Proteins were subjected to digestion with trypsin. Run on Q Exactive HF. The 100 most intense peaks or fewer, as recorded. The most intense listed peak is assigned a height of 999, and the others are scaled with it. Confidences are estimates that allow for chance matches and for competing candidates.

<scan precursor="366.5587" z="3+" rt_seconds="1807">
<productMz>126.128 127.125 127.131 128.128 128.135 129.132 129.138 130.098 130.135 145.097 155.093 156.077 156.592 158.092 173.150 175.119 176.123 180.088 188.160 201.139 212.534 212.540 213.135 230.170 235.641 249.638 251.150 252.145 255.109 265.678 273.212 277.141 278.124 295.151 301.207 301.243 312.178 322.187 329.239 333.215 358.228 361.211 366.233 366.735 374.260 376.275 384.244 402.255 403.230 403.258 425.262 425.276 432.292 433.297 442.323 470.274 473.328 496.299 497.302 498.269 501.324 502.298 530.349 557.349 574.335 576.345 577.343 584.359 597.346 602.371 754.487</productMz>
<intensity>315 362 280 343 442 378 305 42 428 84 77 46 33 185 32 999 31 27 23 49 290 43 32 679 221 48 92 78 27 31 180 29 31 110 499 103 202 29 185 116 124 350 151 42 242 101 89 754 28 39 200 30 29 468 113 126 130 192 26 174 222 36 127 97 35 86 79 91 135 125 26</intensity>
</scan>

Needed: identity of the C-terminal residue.
That is arginine (R).

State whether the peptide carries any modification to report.
Yes, as follows: a TMT 6/10/11-plex tag on the N-terminus.

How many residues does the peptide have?
A total of 8 residues.

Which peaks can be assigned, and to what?
- 175.119: y1
- 312.178: y2
- 156.592: y2++
- 425.262: y3
- 213.135: y3++
- 496.299: y4
- 597.346: y5
- 301.207: b1
- 402.255: b2
- 501.324: b3
- 602.371: b4
- 158.092: y1-NH3
- 295.151: y2-NH3
- 384.244: b2-H2O
- 584.359: b4-H2O
- 273.212: a1
- 374.260: a2
- 473.328: a3
- 251.150: int LH
- 322.187: int ALH
- 230.170: tag ion
- 126.128: reporter ion
- 127.125: reporter ion
- 127.131: reporter ion
- 128.128: reporter ion
- 128.135: reporter ion
- 129.132: reporter ion
- 129.138: reporter ion
- 130.135: reporter ion
- 176.123: y1 iso1
- 403.258: b2 iso1
- 497.302: y4 iso1

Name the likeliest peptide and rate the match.
(tmt)-ATVTALHR
Probability: 99%
Could also be: nothing close

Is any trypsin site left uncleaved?
Missed cleavages: none.

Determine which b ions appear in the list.
b1, b2, b3 and b4.